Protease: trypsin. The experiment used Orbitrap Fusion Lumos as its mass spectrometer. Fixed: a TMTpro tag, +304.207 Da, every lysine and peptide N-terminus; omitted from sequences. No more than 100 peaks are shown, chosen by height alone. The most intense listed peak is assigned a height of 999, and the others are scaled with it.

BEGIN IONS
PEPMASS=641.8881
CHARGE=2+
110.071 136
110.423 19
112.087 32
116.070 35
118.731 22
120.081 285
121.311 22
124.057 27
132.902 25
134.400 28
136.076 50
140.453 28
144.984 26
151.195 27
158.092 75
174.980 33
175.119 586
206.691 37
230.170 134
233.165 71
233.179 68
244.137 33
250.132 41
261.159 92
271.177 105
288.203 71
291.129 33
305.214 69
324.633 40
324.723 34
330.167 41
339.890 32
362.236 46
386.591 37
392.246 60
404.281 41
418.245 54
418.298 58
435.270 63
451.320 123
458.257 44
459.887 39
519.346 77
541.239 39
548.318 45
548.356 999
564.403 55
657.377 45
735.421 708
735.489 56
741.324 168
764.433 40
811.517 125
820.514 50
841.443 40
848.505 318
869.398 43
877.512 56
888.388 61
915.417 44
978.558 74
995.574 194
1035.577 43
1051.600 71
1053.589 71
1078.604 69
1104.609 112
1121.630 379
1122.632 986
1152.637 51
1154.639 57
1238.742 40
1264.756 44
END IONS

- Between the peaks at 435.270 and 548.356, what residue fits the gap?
  The residue matching the gap of 113.086 is leucine or isoleucine (L/I), residue mass 113.084.

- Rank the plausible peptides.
  TITDLFLR - 0.99

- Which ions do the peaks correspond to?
  112.087 imm(R-NH3); 120.081 imm(F); 158.092 y1-NH3; 175.119 y1; 233.165 int. LF-CO; 261.159 int. LF; 271.177 y2-NH3; 288.203 y2; 305.214 intact tag; 330.167 int. ITD; 418.245 y3-NH3; 435.270 y3; 519.346 b2; 548.356 y4; 735.421 b4; 764.433 y6; 820.514 a5; 848.505 b5; 877.512 y7; 995.574 b6

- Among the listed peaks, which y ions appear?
  y1, y2, y3, y4, y6 and y7.

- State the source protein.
  Apoptosis facilitator Bcl-2-like protein 14 (Bcl2l14, Q9CPT0), residues 249 to 256.

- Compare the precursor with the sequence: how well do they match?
  Since the calculated m/z is 641.8881, the error works out to -0.1 ppm.